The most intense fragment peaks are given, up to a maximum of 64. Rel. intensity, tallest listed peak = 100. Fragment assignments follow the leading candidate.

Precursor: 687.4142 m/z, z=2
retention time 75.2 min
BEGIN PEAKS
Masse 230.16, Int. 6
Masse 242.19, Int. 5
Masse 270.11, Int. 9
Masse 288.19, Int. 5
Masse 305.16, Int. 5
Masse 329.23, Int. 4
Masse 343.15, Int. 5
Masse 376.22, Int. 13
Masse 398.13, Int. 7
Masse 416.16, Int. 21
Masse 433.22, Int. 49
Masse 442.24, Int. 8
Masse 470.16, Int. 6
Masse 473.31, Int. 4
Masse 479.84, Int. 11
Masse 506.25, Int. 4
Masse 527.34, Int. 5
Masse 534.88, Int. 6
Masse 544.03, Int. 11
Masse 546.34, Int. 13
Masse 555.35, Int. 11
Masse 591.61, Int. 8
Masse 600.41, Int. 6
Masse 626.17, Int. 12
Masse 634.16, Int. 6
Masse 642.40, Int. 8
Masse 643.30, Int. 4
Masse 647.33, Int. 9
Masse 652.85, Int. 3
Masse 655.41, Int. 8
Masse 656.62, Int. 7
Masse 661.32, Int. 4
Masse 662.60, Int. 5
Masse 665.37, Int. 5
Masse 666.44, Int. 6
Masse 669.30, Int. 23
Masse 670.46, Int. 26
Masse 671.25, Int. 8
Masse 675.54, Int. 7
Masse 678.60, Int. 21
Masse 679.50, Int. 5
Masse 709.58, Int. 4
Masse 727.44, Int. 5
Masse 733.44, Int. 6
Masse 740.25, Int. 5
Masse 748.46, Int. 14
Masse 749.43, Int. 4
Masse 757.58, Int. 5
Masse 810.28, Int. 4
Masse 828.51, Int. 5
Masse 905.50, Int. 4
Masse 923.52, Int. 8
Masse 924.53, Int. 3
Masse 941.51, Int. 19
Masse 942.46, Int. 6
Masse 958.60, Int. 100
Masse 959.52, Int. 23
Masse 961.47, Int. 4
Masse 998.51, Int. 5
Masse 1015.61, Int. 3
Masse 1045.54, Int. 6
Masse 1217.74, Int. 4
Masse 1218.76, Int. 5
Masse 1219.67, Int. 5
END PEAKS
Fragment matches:
- 270.11: b3-H2O
- 288.19: b3
- 376.22: y1
- 398.13: b4-H2O
- 416.16: b4
- 433.22: y2
- 479.84: y7++
- 544.03: y8++
- 546.34: y3
- 600.41: y9++
- 626.17: b6
- 647.33: y4
- 678.60: p-H2O++
- 727.44: b7
- 748.46: y5
- 749.43: y5 13C
- 828.51: b8
- 923.52: b9-H2O
- 941.51: b9
- 942.46: b9 13C
- 958.60: y7
- 959.52: y7 13C
- 998.51: b10
Rank 1: SSLQPITTLGK[TMT6plex]
Chance of being right: 0.99
Other contenders: nothing close
Mass error: +0.7 ppm | Share of listed intensity explained: 59% | Backbone bonds with an ion: 8 of 10 | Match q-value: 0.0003 | Species: Homo sapiens | Order not fixed by the main ion series: P5-I6

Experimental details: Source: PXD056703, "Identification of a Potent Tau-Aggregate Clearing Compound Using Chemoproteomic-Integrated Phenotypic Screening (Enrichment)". Source organism: Homo sapiens. Sample details: strain: SH-SY5Y; material: cell lysate; extract: streptavidin enrichment of probe-labelled proteins. Protein cleavage by trypsin. Instrument and fragmentation method: Orbitrap Fusion Lumos, CID. Fragments were measured at unit resolution, so match them within 0.5 m/z.